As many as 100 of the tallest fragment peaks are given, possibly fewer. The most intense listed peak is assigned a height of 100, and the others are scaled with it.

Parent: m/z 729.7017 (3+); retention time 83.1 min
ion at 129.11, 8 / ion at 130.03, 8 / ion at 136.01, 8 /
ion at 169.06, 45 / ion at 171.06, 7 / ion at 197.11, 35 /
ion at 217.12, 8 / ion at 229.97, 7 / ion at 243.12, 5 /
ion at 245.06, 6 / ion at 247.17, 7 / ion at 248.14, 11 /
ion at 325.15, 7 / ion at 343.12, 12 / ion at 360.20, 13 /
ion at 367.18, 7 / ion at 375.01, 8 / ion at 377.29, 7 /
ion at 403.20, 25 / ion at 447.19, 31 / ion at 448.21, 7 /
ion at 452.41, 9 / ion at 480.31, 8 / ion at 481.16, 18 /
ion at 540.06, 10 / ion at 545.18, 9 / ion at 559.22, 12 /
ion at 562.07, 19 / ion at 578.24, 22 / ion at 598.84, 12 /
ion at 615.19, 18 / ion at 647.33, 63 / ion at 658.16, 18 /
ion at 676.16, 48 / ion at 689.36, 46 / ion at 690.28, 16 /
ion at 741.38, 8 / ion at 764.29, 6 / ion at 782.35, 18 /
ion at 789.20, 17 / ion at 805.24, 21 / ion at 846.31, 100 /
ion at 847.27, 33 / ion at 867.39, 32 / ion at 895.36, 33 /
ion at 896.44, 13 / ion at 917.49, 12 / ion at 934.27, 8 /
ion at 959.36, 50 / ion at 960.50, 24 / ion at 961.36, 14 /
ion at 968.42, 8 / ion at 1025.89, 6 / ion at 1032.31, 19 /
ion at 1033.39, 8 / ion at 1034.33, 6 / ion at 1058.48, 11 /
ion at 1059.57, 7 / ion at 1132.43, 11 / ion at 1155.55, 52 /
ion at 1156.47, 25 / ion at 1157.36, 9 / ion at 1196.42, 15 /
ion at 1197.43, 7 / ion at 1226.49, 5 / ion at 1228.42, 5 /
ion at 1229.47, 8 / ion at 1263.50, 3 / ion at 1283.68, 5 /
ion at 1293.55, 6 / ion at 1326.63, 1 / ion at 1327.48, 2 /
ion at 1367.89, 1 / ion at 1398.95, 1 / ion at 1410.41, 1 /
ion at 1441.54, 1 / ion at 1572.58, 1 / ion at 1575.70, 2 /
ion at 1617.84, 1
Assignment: IMDQAVM[Oxidation]VGAPVIGLNDSGGAR
Confidence: 0.99
Mods: oxidation on M7
Monoisotopic mass: 2186.0824 Da
Share of listed intensity explained: 53%
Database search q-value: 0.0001
Neutral mass: 2186.083 Da
Order not shown by the fragments: I1-M2, D3-A5, G19-R22
Fragment ions:
b2: 245.06
y4-NH3: 343.12
y4: 360.20
b7²⁺: 403.20
y5: 447.19
y5+i: 448.21
y10²⁺: 480.31
b9²⁺: 481.16
y6-NH3: 545.18
b5: 559.22
y6: 562.07
y12²⁺: 578.24
b12²⁺: 615.19
b6: 658.16
y7: 676.16
y8: 789.20
b7: 805.24
y9: 846.31
y9+i: 847.27
y10: 959.36
y10+i: 960.50
b10: 1032.31
b10+i: 1033.39
y11: 1058.48
y11+i: 1059.57
y12: 1155.55
y12+i: 1156.47
y13: 1226.49
b12: 1228.42
y14: 1283.68

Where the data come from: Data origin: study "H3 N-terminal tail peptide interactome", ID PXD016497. Origin (species): Xenopus laevis. Conditions of this sample: material: egg extract; extract: biotinylated H3.3 N-terminal tail peptide pull-down, streptavidin beads. For digestion, trypsin was used. Instrument = Orbitrap Fusion; fragmentation = HCD. The fragment scans are low resolution (about ±0.5 m/z).